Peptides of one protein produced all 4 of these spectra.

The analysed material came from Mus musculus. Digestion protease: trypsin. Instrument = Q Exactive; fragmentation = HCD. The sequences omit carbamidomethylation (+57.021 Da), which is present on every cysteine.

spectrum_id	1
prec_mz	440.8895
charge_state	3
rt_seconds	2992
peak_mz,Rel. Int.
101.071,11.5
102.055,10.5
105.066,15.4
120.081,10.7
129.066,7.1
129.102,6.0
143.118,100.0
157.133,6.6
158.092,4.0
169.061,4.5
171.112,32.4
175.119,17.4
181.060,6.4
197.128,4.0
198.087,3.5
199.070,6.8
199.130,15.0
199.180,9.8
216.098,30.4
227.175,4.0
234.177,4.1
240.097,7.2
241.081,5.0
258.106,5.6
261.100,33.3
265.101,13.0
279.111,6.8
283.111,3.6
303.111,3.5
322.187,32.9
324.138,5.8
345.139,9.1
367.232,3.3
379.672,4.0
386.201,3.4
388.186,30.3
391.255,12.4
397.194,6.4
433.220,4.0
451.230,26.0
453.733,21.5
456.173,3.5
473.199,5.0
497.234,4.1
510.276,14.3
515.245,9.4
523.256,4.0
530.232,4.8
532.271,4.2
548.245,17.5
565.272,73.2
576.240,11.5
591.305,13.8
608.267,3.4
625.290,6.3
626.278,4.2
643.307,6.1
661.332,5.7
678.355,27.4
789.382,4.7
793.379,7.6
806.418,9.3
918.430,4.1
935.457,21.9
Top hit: GLSQEQLNEFR
Confidence: 0.99
Assignments:
143.118 a2+
565.272 y4+
322.187 y2+
171.112 b2+
216.098 SQ internal
678.355 y5+
451.230 y3+
935.457 y7+
548.245 y4-NH3+
175.119 y1+
101.071 Imm-Q
120.081 Imm-F
102.055 Imm-E
515.245 b5+
806.418 y6+
345.139 SQE internal
240.097 QE-H2O internal
625.290 b6-H2O+
643.307 b6+
661.332 y5-NH3+
258.106 QE internal
473.199 SQEQ internal
789.382 y6-NH3+
626.278 b6-NH3+
918.430 y7-NH3+
497.234 b5-H2O+
158.092 y1-NH3+
433.220 y3-H2O+
523.256 y8-H2O++
198.087 SQ-H2O internal
386.201 b4+

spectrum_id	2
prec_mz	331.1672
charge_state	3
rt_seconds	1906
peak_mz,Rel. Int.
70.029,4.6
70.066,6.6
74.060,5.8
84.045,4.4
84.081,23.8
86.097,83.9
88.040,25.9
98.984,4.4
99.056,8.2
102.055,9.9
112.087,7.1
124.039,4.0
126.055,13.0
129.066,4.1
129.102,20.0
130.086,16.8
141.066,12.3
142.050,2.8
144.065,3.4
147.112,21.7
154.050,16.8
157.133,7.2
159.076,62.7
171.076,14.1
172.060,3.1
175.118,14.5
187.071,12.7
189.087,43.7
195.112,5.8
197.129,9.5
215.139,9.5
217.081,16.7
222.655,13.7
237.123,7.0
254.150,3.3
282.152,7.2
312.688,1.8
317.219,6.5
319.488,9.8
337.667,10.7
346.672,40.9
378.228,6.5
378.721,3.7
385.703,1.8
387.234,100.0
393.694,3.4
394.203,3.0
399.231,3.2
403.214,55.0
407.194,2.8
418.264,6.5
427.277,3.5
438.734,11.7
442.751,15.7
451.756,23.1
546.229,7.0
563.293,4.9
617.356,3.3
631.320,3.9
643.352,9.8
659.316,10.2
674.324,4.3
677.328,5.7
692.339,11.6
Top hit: DALERMEK
Confidence: 0.99
Assignments:
86.097 Imm-L/I
159.076 a2+
403.214 y6++
346.672 y5++
88.040 a1+
84.081 Imm-K-NH3
147.112 y1+
129.102 y1-H2O+
130.086 y1-NH3+
187.071 b2+
438.734 y7++
692.339 y5+
337.667 y5-H2O++
102.055 Imm-E
282.152 y4++
112.087 Imm-R-NH3
546.229 ERME internal
74.060 y1++
563.293 y4+
84.045 Imm-E-H2O
674.324 y5-H2O+
399.231 LER internal
407.194 y3+

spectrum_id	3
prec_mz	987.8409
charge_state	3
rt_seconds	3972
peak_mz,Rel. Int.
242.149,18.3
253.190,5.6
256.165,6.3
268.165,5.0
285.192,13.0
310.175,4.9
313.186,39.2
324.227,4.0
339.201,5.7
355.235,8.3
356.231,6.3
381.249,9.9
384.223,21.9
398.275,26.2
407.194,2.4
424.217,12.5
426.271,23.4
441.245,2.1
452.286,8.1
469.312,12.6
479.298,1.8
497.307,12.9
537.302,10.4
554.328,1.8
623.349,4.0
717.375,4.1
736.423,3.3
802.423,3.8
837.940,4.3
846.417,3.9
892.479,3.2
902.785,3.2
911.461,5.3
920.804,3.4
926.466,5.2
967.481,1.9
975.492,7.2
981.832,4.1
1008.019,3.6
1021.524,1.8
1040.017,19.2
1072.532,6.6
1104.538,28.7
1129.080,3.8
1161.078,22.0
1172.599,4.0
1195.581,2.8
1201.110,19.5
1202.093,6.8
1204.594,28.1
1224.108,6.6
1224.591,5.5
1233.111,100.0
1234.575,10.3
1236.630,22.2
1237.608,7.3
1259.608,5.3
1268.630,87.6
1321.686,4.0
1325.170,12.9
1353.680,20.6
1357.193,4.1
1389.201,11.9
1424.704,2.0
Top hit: LAAGLAGSLEEQM[Oxidation]AGLRQQEQNIINYK
Confidence: 0.99
Assignments:
1233.111 y21++
1268.630 y22++
313.186 b4+
1104.538 y18++
1204.594 y20++
398.275 a5+
426.271 b5+
1236.630 y22-CH4SO++
1161.078 y19++
1353.680 y24++
1201.110 y21-CH4SO++
1040.017 y17++
242.149 AGL internal
285.192 a4+
497.307 b6+
1325.170 y23++
469.312 a6+
424.217 y3+
1389.201 y25++
537.302 y4+
975.492 y16++
1072.532 y18-CH4SO++
1224.108 y21-H2O++
256.165 b3+
1224.591 y21-NH3++
1259.608 y22-H2O++
911.461 y15++
926.466 y25+++
310.175 y2+
837.940 y14++
981.832 precursor-H2O+++
1357.193 y25-CH4SO++
717.375 y11++
623.349 b8-H2O+
1172.599 y20-CH4SO++
1321.686 y24-CH4SO++
802.423 y13++
1129.080 y19-CH4SO++
1008.019 y17-CH4SO++
736.423 b9-H2O+
902.785 y24+++
892.479 y7+
1195.581 y20-H2O++
407.194 y3-NH3+
1424.704 y26++
479.298 b6-H2O+
1021.524 y8+
554.328 b7+

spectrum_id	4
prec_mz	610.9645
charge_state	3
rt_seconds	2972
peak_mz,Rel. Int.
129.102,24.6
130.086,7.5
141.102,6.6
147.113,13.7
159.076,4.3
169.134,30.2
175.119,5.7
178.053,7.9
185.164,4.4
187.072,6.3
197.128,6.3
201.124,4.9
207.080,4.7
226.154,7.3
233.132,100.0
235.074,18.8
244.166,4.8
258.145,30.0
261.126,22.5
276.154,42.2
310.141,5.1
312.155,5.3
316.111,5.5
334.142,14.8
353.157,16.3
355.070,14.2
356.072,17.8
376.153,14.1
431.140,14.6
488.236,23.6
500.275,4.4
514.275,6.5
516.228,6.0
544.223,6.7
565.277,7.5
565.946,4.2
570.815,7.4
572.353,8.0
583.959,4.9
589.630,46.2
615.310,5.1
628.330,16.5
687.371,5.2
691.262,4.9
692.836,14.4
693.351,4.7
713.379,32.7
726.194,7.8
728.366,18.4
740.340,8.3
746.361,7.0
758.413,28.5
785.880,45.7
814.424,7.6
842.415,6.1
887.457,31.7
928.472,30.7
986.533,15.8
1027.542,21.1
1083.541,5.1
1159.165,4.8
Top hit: M[Oxidation]LDAEDIVNTPKPDEK
Confidence: 0.99
Assignments:
233.132 a2+
589.630 precursor-CH4SO+++
785.880 y14++
276.154 y2+
713.379 y6+
928.472 y8+
258.145 y2-H2O+
129.102 y1-H2O+
488.236 y4+
261.126 b2+
1027.542 y9+
728.366 y13++
628.330 y11++
431.140 DAED internal
376.153 b3+
147.113 y1+
740.340 b7-CH4SO+
814.424 y7+
130.086 y1-NH3+
570.815 y10++
226.154 PK internal
514.275 y9++
187.072 DA internal
197.128 b2-CH4SO+
842.415 y15++
316.111 DAE internal
312.155 b3-CH4SO+
691.262 b6+
159.076 DA-CO internal

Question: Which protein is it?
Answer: Alpha-actinin-3 (Actn3, O88990).

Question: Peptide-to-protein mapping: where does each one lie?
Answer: MLDAEDIVNTPKPDEK (234-249), DALERMEK (508-515), LAAGLAGSLEEQMAGLRQQEQNIINYK (669-695), GLSQEQLNEFR (755-765).

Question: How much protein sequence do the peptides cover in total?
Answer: 62 of 900 amino acid residues (7%).